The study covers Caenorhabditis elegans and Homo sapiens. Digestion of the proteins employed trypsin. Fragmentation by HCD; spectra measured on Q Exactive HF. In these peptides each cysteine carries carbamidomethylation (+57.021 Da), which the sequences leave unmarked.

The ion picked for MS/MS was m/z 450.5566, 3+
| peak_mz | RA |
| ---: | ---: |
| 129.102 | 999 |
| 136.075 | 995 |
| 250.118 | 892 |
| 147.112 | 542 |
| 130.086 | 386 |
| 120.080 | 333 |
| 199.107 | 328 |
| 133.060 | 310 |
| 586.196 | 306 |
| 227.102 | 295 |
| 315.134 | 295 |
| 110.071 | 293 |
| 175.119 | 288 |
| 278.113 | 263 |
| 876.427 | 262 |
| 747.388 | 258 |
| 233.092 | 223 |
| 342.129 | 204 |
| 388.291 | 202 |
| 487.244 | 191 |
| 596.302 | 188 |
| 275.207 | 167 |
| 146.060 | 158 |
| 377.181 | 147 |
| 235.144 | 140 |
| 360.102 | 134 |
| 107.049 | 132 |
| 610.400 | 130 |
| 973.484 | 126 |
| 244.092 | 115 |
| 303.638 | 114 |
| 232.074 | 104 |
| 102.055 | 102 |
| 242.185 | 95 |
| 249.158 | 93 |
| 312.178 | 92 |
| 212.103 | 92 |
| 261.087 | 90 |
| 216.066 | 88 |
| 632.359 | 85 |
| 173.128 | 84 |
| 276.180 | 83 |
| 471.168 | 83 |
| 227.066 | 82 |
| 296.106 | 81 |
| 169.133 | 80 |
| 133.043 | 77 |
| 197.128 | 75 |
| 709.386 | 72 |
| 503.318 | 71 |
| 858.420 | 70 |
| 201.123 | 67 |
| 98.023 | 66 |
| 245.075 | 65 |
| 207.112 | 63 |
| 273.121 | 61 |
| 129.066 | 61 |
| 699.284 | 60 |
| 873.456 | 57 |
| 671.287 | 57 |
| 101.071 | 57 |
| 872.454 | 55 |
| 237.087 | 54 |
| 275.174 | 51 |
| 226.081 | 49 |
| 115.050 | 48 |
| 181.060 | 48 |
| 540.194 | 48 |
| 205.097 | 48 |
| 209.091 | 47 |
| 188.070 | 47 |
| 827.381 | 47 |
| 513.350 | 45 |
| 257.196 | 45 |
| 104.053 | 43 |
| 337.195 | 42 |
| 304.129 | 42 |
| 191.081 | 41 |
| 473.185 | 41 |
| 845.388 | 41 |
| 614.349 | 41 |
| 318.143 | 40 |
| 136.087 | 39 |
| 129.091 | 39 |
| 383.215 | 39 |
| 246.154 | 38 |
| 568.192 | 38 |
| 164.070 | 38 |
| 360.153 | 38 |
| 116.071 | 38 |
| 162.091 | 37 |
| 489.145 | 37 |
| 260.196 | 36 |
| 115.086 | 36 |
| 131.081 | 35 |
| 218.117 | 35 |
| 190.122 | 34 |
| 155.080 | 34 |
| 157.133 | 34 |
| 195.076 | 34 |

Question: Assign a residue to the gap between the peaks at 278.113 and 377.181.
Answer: Gap: 99.068 | Match: valine (V) | Residue mass: 99.068

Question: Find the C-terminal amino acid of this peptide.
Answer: Lysine (K)

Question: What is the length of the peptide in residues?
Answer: It contains 11 residues.

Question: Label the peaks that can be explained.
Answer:
147.112	y1
275.207	y2
388.291	y3
503.318	y4
632.359	y5
747.388	y6
876.427	y7
973.484	y8
487.244	y8^2+
278.113	b2
377.181	b3
129.102	y1-H2O
130.086	y1-NH3
257.196	y2-H2O
614.349	y5-H2O
858.420	y7-H2O
261.087	b2-NH3
360.153	b3-NH3
250.118	a2
342.129	internal-PED
360.102	internal-DED
471.168	internal-PEDE
473.185	internal-DEDL
489.145	internal-EDED
586.196	internal-PEDED
699.284	internal-PEDEDL
102.055	immonium E
136.075	immonium Y

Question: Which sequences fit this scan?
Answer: NYVPEDEDLKK (firm, 99%)

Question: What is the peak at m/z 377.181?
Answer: For m/z 377.181, the assignment is b3: the first 3 residues (NYV), charge 1+.